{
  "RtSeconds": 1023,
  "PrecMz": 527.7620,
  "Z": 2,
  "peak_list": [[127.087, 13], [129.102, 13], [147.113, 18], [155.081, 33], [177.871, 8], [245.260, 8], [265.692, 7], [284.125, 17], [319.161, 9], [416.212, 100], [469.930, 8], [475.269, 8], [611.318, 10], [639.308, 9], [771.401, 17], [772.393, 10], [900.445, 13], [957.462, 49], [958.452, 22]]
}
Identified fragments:
147.113 → y1
319.161 → y3
416.212 → y4
771.401 → y8
900.445 → y9
957.462 → y10
155.081 → b2
284.125 → b3
639.308 → b7
129.102 → y1-H2O
127.087 → a2
611.318 → a7
Leading candidate: PGEGGQLPGDK
Chance of being right: 99%
Other contenders: n/a
Mods: none | Formula: C44H71N13O17 | Mass error: +0.3 ppm | From protein: Glutamate synthase [NADPH] large chain (gltB, P09831) | Taxon: Escherichia coli | Precursor neutral mass: 1053.509 Da | Residues the ladder does not order: G4-L7, G9-D10

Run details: Organisms in this study: Escherichia coli and Saccharomyces cerevisiae. The study asks whether the Pol32 subunit of DNA polymerase delta contains a phosphorylation-regulated RPA-binding module that promotes break-induced replication. Recombinant Trx-Pol32 RBM fusion protein, expressed in E. coli, was phosphorylated in vitro by different TAP-tagged yeast kinases. Phosphorylation sites were then mapped by mass spectrometry. Recorded for this sample: material: recombinant Trx-Pol32 RBM (aa 248-264) fusion protein expressed in E. coli; treatment: in vitro kinase reaction with TAP-tagged Cdc7. Cleaved with trypsin. Precursors were fragmented using HCD; instrument: Orbitrap Exploris 480.